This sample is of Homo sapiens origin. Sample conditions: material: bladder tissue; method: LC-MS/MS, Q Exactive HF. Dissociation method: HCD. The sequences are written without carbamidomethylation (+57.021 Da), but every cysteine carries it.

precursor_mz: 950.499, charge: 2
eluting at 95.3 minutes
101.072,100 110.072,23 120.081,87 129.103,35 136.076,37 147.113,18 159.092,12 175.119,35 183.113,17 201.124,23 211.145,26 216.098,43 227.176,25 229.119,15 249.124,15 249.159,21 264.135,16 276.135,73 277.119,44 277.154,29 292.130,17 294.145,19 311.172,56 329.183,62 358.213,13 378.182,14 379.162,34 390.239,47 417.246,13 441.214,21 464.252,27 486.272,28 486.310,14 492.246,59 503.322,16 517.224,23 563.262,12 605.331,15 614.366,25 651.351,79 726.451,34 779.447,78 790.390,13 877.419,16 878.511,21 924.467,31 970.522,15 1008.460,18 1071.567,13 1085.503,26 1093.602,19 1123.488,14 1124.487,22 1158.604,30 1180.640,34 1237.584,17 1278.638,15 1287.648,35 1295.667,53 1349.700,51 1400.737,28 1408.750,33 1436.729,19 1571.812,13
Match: LSQYLDSSQVKPLFQF
Conf.: secure
Other candidates: -
Bond coverage: 11 of 15
Protein match: Stalled ribosome sensor GCN1 (GCN1, Q92616)
Species: Homo sapiens
Observed mass: 1898.983 Da
Interpreted peaks: 294.145: y2; 441.214: y3; 651.351: y5; 779.447: y6; 878.511: y7; 1093.602: y9; 1180.640: y10; 1295.667: y11; 1408.750: y12; 1571.812: y13; 201.124: b2; 329.183: b3; 492.246: b4; 605.331: b5; 276.135: y2-H2O; 277.119: y2-NH3; 1278.638: y11-NH3; 183.113: b2-H2O; 311.172: b3-H2O; 464.252: a4; 211.145: int. PL; 216.098: int. SQ; 229.119: int. LD; 249.159: int. YL-CO; 264.135: int. QY-CO; 277.154: int. YL; 292.130: int. QY; 358.213: int. PLF; 379.162: int. SQY; 486.272: int. PLFQ; 486.310: int. KPLF; 101.072: Imm-Q; 120.081: Imm-F; 136.076: Imm-Y